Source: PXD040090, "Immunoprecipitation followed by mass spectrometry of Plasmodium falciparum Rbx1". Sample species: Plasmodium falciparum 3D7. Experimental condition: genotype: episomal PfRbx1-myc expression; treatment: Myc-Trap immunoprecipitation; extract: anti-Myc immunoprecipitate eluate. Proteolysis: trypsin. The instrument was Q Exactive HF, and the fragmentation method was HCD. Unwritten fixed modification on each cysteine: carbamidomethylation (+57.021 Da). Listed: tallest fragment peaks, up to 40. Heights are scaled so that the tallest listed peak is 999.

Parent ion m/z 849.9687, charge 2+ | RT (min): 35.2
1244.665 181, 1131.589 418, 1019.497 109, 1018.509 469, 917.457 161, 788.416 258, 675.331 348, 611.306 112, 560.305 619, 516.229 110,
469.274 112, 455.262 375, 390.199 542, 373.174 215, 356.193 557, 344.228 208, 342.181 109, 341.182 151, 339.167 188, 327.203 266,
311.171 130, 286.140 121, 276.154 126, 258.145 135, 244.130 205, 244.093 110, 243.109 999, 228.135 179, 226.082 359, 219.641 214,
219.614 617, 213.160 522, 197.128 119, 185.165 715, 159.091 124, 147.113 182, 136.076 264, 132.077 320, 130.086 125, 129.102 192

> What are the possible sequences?
1. VINQILTEIDGINEK [high, 99%]

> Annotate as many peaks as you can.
{"129.10": "y1-H2O", "130.09": "y1-NH3", "147.11": "y1", "185.17": "a2", "213.16": "b2", "226.08": "internal NE-H2O", "228.14": "internal IN", "243.11": "internal NQ", "244.09": "internal NE", "258.15": "y2-H2O", "276.15": "y2", "286.14": "internal IDG", "327.20": "b3", "356.19": "internal INQ", "373.17": "y3-NH3", "390.20": "y3", "455.26": "b4", "469.27": "internal INQI", "560.31": "y5", "675.33": "y6", "788.42": "y7", "917.46": "y8", "1018.51": "y9", "1131.59": "y10", "1244.67": "y11"}

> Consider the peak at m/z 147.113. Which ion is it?
m/z 147.113 is due to y1, that is, the last residue (K), charge 1+.

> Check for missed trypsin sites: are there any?
It has none.

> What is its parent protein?
Putative cell division cycle ATPase (PF07_0047, P46468), residues 1055 to 1069.